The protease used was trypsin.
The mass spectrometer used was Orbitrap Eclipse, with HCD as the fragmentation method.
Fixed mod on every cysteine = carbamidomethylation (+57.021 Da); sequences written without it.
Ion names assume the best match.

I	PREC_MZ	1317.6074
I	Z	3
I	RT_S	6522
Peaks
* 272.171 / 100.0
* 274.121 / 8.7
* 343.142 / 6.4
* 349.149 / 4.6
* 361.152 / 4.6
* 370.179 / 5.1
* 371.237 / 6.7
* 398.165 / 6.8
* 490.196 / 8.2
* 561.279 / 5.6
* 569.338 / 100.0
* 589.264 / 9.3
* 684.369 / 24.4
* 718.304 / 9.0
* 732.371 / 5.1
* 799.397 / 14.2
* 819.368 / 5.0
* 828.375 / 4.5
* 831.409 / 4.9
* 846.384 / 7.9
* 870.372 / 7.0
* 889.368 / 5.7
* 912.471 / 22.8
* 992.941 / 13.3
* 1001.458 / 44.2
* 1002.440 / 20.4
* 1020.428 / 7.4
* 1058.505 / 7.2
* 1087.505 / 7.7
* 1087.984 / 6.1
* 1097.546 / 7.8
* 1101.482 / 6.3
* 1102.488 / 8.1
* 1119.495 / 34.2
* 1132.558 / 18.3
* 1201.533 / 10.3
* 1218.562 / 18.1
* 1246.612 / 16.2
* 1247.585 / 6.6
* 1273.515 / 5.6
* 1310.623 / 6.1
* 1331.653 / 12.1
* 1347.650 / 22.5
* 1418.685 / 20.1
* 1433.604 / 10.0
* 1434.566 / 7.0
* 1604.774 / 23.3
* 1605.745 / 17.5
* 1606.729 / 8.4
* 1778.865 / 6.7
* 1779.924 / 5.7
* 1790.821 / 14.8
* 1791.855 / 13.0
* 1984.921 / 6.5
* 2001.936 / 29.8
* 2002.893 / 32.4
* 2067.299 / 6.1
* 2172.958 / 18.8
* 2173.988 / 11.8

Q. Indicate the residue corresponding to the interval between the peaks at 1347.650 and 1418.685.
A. Between the peaks lies a gap of 71.035, matching alanine (A), for which the residue mass is 71.037.

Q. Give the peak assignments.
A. y2 at 272.171; y3 at 371.237; y5 at 569.338; y6 at 684.369; y7 at 799.397; y8 at 912.471; y10 at 1132.558; y11 at 1246.612; y12 at 1347.650; y13 at 1418.685; y15 at 1604.774; y17 at 1790.821; y19 at 2001.936; y19^2 at 1001.458; y21 at 2172.958; b2 at 274.121; b3 at 361.152; b4 at 490.196; b5 at 589.264; b6 at 718.304; b7 at 819.368; b9 at 1020.428; b10 at 1119.495; b11 at 1218.562; b12 at 1331.653; b16 at 1778.865; y9-NH3 at 1058.505; y19-NH3 at 1984.921; y19-NH3^2 at 992.941; b3-H2O at 343.142; b10-H2O at 1101.482; b10-NH3 at 1102.488; b11-NH3 at 1201.533; internal GQY at 349.149; internal PNGE at 398.165

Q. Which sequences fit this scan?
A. CISEVETSNVVLGQYVGNPNGEGEATNGYLDDPTVPR 0.99